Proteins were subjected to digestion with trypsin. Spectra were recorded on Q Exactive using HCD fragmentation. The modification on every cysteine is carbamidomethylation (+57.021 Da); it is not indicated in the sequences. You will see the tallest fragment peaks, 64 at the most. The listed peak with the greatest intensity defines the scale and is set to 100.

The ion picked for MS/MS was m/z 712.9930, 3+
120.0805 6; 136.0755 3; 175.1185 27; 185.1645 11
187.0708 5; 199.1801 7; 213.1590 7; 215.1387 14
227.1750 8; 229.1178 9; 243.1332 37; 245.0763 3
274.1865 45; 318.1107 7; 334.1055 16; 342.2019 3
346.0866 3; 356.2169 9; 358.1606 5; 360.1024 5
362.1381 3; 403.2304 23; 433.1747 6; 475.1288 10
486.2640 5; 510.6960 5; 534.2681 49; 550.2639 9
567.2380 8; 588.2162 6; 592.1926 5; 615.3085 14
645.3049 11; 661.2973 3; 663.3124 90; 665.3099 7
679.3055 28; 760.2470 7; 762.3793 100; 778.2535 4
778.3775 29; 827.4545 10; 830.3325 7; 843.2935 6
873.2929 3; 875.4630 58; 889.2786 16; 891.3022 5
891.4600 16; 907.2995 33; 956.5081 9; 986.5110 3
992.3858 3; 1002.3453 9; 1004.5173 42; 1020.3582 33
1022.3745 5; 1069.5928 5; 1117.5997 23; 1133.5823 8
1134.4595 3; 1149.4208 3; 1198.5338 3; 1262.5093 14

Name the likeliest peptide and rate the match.
#1 ADM[Oxidation]VDDDEILELVEMEVR [almost certain, 99%]

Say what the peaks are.
762.3793: y6 | 663.3124: y5 | 875.4630: y7 | 534.2681: y4 | 274.1865: y2 | 243.1332: internal EI | 907.2995: b8 | 175.1185: y1 | 403.2304: y3 | 1117.5997: y9 | 889.2786: b8-H2O | 334.1055: b3 | 1262.5093: b11 | 215.1387: internal EI-CO | 645.3049: y5-H2O | 185.1645: internal LV-CO | 475.1288: internal DDDE | 229.1178: internal VE | 356.2169: internal EIL | 227.1750: internal IL | 199.1801: internal IL-CO | 760.2470: b7-H2O | 213.1590: internal LV | 843.2935: b8-CH4SO | 433.1747: b4 | 358.1606: internal DEI | 187.0708: b2 | 360.1024: internal DDE | 778.2535: b7 | 342.2019: internal ELV | 245.0763: internal DE | 346.0866: internal DDD | 362.1381: internal DM[Oxidation]V

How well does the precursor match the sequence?
The calculated m/z equals 712.9940; accordingly, the error equals -1.4 ppm.

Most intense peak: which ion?
At m/z 762.3793 the ion is y6, which denotes the last 6 residues (VEMEVR), charge 1+.

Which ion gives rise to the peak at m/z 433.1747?
m/z 433.1747 is labelled b4, which refers to the first 4 residues (ADMV), charge 1+.

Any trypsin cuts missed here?
No.